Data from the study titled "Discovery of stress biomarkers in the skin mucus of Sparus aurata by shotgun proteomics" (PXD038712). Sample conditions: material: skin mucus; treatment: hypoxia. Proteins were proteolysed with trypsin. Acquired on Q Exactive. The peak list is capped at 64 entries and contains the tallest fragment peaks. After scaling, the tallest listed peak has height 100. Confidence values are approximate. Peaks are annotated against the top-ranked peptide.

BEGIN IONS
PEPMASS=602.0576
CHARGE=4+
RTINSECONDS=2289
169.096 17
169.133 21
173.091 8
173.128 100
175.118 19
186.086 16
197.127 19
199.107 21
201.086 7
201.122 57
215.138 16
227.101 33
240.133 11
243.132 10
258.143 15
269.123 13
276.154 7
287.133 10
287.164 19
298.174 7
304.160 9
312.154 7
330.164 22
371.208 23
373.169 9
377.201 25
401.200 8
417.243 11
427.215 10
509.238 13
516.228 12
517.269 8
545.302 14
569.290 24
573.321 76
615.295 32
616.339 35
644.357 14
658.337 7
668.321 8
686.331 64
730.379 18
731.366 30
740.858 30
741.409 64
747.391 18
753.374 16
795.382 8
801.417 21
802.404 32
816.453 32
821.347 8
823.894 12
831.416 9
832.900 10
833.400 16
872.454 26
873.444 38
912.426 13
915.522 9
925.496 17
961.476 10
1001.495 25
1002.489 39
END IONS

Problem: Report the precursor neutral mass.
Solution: It comes to 2404.201 Da, via (m/z − 1.00728) × 4.

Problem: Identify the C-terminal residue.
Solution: Lysine, i.e. K.

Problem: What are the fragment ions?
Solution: 276.154 -> y2 +EK; 377.201 -> y3 +T; 573.321 -> y5 +PV; 287.164 -> y5²⁺; 644.357 -> y6 +A; 741.409 -> y7 +P; 371.208 -> y7²⁺; 925.496 -> y9 +PS; 747.391 -> y14²⁺; 258.143 -> b2 +KE; 516.228 -> b4 +EE; 615.295 -> b5 +V; 686.331 -> b6 +A; 912.426 -> b8 +PE; 740.858 -> b13²⁺; 832.900 -> b15²⁺ +PS; 1001.495 -> y19-NH3²⁺; 240.133 -> b2-H2O; 668.321 -> b6-H2O; 823.894 -> b15-H2O²⁺; 658.337 -> a6; 802.404 -> precursor³⁺; 298.174 -> PVT internal; 312.154 -> VTE-H2O internal; 330.164 -> VTE internal; 373.169 -> KED internal; 427.215 -> PVTE internal; 569.290 -> PVKED internal; 833.400 -> b15²⁺ M+1

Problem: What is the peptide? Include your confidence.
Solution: {"KEEEVAPEPVKEDPSPAPVTEK": "99%"}

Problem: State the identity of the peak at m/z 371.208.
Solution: The peak at m/z 371.208 comes from y7²⁺, that is, the last 7 residues (PAPVTEK), charge 2+.

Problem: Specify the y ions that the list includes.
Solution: y2, y3, y5, y6, y7, y9 and y14.

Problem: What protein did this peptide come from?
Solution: Zinc finger protein 185 with LIM domain (znf185, A0A671VRK1), residues 250 to 271.